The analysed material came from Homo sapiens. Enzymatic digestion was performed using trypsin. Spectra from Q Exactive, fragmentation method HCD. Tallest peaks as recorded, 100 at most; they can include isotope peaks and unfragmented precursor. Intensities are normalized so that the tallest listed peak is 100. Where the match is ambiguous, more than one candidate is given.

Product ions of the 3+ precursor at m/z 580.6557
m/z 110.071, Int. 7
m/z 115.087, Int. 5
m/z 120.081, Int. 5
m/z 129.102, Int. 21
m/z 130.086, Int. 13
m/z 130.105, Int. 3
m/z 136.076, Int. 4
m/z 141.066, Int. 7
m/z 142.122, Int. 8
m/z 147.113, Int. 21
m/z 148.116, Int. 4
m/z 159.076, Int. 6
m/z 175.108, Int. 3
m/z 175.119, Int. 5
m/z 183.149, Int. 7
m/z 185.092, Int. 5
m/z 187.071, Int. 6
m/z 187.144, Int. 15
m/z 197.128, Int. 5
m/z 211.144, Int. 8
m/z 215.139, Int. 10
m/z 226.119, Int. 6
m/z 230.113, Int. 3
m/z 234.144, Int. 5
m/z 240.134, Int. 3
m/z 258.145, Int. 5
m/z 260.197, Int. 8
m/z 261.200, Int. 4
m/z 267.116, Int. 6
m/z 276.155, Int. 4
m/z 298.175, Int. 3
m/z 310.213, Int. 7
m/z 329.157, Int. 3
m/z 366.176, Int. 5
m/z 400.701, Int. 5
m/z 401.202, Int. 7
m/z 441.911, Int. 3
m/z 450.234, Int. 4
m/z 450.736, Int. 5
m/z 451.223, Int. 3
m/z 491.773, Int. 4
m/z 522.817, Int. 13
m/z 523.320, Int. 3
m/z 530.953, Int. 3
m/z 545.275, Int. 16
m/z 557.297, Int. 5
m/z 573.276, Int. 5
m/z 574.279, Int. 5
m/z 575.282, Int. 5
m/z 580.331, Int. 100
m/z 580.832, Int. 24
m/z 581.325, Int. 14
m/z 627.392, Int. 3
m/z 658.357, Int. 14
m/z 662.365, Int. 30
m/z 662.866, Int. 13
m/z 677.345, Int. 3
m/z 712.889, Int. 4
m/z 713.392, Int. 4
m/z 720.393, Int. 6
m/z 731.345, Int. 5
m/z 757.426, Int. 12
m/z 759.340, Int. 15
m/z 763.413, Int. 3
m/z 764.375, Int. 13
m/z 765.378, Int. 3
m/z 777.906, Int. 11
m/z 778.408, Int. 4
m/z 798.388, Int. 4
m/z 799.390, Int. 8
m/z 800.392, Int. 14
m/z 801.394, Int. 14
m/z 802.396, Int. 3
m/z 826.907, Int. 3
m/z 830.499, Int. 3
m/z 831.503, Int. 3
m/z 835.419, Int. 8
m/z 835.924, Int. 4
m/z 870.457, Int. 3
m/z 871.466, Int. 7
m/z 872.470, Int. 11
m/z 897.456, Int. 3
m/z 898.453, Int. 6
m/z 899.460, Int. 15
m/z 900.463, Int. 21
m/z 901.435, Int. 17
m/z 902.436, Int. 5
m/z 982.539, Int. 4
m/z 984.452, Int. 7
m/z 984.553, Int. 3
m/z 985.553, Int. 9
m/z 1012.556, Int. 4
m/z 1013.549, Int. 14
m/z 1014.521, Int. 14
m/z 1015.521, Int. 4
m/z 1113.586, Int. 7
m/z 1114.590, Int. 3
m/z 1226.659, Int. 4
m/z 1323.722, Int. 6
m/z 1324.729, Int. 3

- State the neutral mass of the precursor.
  Subtract 1.00728 from the m/z and multiply the result by 3: 1738.945 Da.

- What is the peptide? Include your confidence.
  #1 ITTTPIVLHSASSGVEK 99%

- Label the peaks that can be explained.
  110.071 (immonium H), 129.102 (y1-H2O), 130.086 (y1-NH3), 130.105 (y1-H2O+i), 147.113 (y1), 148.116 (y1+i), 187.144 (a2), 197.128 (b2-H2O), 215.139 (b2), 258.145 (y2-H2O), 276.155 (y2), 298.175 (b3-H2O), 310.213 (int(PIV)), 401.202 (int(TTTP)), 451.223 (y9(2+)), 557.297 (y11(2+)), 662.365 (y13(2+)), 662.866 (y13(2+)+i), 677.345 (y7), 712.889 (y14(2+)), 713.392 (y14(2+)+i), 763.413 (y15(2+)), 764.375 (y8), 765.378 (y8+i), 901.435 (y9), 902.436 (y9+i), 1014.521 (y10), 1015.521 (y10+i), 1113.586 (y11), 1114.590 (y11+i), 1323.722 (y13), 1324.729 (y13+i)

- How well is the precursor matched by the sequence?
  The deviation from the calculated m/z of 580.6561 is -0.7 ppm.

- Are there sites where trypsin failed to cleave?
  None present.

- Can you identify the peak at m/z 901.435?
  m/z: 901.435 | Ion: y9 | Description: the last 9 residues (HSASSGVEK), charge 1+

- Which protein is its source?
  Cardiomyopathy-associated protein 5 (CMYA5, Q8N3K9), residues 1309 to 1325.